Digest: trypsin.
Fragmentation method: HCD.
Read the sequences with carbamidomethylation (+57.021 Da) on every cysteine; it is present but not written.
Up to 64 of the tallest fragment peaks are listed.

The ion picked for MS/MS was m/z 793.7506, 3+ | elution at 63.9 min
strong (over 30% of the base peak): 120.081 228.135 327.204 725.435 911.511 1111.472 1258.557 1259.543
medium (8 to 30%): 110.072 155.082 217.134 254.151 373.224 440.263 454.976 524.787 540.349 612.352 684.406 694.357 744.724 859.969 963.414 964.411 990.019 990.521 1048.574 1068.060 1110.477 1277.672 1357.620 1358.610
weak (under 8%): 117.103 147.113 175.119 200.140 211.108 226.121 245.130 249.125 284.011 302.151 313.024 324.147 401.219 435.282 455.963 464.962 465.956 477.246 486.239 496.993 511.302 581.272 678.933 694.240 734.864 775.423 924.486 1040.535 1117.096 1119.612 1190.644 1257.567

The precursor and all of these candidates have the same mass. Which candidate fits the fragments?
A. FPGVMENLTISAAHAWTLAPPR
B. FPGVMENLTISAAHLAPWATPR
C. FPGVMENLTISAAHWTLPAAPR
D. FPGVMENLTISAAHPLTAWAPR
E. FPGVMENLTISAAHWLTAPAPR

E; FPGVMENLTISAAHWLTAPAPR.

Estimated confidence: 99%
Labelled peaks: imm H (110.072); imm F (120.081); y1 (175.119); a2 (217.134); b2 (245.130); int. PGV (254.151); b3 (302.151); a4 (373.224); b4 (401.219); y4 (440.263); y5 (511.302); y9^2 (524.787); y6 (612.352); y7 (725.435); b14^2 (734.864); y21^3 (744.724); y16^2 (859.969); y8 (911.511); y17^2 (924.486); y18^2 (990.019); y18^2 M+1 (990.521); y9 (1048.574); y20^2 (1068.060); y10 (1119.612); y11 (1190.644); y12 (1277.672)